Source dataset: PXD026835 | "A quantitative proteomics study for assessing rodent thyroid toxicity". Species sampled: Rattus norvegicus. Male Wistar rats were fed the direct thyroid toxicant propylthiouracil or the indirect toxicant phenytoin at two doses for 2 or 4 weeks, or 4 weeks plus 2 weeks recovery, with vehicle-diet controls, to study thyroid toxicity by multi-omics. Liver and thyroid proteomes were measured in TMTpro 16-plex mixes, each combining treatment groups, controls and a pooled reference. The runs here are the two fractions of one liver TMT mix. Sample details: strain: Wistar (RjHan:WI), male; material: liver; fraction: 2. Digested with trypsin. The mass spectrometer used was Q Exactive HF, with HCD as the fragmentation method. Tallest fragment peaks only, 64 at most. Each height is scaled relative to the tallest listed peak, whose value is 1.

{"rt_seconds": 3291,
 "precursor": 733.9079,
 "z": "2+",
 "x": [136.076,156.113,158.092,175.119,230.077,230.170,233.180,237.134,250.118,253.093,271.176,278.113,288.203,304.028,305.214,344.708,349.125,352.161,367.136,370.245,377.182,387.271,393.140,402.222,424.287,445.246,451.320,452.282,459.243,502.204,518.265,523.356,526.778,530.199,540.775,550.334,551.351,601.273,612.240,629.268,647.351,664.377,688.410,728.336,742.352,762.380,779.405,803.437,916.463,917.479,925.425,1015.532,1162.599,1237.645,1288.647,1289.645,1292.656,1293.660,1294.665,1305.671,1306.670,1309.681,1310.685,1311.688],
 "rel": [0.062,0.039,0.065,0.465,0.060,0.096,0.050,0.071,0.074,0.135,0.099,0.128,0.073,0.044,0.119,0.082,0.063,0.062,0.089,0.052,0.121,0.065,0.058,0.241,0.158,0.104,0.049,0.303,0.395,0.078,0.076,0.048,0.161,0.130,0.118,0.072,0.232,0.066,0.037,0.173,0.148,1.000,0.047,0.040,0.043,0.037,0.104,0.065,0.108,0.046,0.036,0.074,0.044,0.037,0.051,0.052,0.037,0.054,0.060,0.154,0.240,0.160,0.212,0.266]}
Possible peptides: {"[+304.2071]-FVHDNYVIR": 0.99}
Modified residues: a TMTpro tag on the N-terminus
Monoisotopic mass: 1465.8002 Da
Precursor mass error: +0.7 ppm
Intensity explained: 66%
Bonds covered: 8 of 8
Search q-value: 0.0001
Protein match: Carbamoyl-phosphate synthase [ammonia], mitochondrial (Cps1, P07756)
Species: Rattus norvegicus
Measured neutral mass: 1465.801 Da
Residues the ladder does not order: none
Peak annotations:
  664.38 y5
  175.12 y1
  459.24 b5(2+)
  452.28 b1
  402.22 b4(2+)
  551.35 b2
  424.29 a1
  647.35 y5-NH3
  253.09 internal HD
  530.20 internal HDNY
  278.11 internal NY
  377.18 internal NYV
  305.21 intact tag
  540.78 b6(2+)
  916.46 y7
  779.41 y6
  271.18 y2-NH3
  367.14 internal HDN
  250.12 internal NY-CO
  1015.53 y8
  288.20 y2
  550.33 y4
  237.13 internal VH
  387.27 y3
  803.44 b4
  158.09 y1-NH3
  352.16 internal VHD
  136.08 immonium Y
  230.08 internal DN
  393.14 internal DNY
  370.25 y3-NH3
  523.36 a2
  688.41 b3
  917.48 b5
  762.38 y6-NH3